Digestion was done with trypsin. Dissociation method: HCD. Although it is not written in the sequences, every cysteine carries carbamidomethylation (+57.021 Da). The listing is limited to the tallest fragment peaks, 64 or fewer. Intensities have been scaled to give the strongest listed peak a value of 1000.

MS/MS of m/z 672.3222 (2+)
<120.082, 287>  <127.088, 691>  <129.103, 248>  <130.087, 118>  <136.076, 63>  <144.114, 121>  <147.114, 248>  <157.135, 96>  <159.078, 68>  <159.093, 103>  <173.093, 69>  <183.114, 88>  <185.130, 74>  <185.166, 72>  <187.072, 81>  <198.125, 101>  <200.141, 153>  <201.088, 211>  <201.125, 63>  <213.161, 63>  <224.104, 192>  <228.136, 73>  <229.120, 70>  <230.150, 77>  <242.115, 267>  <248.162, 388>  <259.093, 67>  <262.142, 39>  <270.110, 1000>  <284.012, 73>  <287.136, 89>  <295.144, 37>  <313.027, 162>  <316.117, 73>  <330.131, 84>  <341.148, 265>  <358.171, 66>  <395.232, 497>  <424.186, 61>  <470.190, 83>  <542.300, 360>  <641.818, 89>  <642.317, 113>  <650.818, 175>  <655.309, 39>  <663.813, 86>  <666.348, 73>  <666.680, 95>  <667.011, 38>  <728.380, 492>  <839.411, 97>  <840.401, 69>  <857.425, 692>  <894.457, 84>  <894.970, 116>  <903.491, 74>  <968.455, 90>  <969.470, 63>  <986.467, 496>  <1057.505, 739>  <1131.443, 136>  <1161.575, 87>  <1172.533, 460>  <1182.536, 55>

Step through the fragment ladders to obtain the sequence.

The precursor's neutral mass is 1342.630 Da, given m/z 672.3222 and charge 2+.

Start at 19.018 (water plus a proton) and follow the y series from the C-terminus:
y1 147.114: +128.096 = K
y2 248.162: +101.048 = T
y3 395.232: +147.070 = F
y4 542.300: +147.068 = F
y5 728.380: +186.080 = W
y6 857.425: +129.045 = E
y7 986.467: +129.042 = E
y8 1057.505: +71.038 = A
y9 1172.533: +115.028 = D
Subtracting the last y ion from MH+: 171.10 = K with the terminal +43.01

In the b series, reading runs from the N-terminus and begins at a proton (1.007):
b ion 287.136: +286.129 = an unassigned stretch
b ion 358.171: +71.035 = A

[Carbamyl]-KDAEEWFFTK is the matched peptide, and its calculated mass is 1342.619 Da.

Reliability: near certain
Ion assignments: 120.082 = immonium F, 129.103 = y1-18, 130.087 = y1-17, 144.114 = a1, 147.114 = y1, 159.078 = internal-DA-28, 159.093 = immonium W, 173.093 = internal-AE-28, 187.072 = internal-DA, 201.088 = internal-AE, 230.150 = y2-18, 248.162 = y2, 259.093 = internal-EE, 270.110 = b2-17, 287.136 = b2, 295.144 = internal-FF, 316.117 = internal-DAE, 330.131 = internal-AEE, 341.148 = b3-17, 358.171 = b3, 395.232 = y3, 470.190 = b4-17, 542.300 = y4, 663.813 = parent-17(2+), 728.380 = y5, 839.411 = y6-18, 840.401 = y6-17, 857.425 = y6, 968.455 = y7-18, 986.467 = y7, 1057.505 = y8, 1172.533 = y9